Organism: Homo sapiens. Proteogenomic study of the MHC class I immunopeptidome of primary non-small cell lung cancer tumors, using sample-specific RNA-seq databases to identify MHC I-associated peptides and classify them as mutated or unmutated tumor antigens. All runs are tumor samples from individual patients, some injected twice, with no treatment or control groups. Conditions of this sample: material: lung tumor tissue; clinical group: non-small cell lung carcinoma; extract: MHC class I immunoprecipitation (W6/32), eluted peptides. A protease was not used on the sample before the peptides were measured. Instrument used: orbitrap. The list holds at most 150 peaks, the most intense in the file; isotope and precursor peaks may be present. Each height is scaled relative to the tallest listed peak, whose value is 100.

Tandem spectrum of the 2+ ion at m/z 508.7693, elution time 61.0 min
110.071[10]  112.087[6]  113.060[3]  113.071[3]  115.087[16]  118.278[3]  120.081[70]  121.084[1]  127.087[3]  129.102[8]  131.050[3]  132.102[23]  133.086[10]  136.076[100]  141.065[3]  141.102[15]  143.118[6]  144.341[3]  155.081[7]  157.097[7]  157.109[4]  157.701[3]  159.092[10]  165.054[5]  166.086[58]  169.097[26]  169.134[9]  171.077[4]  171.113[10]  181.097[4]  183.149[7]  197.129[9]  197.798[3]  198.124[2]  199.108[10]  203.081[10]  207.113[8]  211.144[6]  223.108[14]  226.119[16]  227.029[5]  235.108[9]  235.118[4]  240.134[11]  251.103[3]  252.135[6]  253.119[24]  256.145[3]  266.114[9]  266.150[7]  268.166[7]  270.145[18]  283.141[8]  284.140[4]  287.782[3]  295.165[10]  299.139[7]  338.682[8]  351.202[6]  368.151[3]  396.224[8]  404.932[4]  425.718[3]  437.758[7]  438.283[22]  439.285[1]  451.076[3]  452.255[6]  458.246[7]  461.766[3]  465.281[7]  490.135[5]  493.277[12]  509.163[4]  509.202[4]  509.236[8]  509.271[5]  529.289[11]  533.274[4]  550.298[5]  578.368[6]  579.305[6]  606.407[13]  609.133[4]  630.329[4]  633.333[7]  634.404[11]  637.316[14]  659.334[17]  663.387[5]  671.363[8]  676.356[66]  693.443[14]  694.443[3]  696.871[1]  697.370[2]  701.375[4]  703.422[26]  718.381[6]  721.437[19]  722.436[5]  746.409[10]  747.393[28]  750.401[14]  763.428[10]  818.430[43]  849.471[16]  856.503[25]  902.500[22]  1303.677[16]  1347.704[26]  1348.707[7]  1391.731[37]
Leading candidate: TPAAPWARF
Certainty: 0.99
Calculated mass: 1015.5240 Da; Error: +0.1 ppm; Explained intensity: 29%; Protein match: Protein DENND6B (DENND6B, Q8NEG7); Position in protein: 30-38; Species: Homo sapiens; Order not shown by the fragments: W6-R8
Peak identities:
112.09 → imm. R-NH3
120.08 → imm. F
121.08 → imm. F+i
159.09 → imm. W
166.09 → y1
171.11 → a2
181.10 → b2-H2O
199.11 → b2
240.13 → PAA internal
252.14 → b3-H2O
270.15 → b3
338.68 → y5^2
458.25 → y8^2
579.31 → y4
659.33 → y5-NH3
676.36 → y5
747.39 → y6
818.43 → y7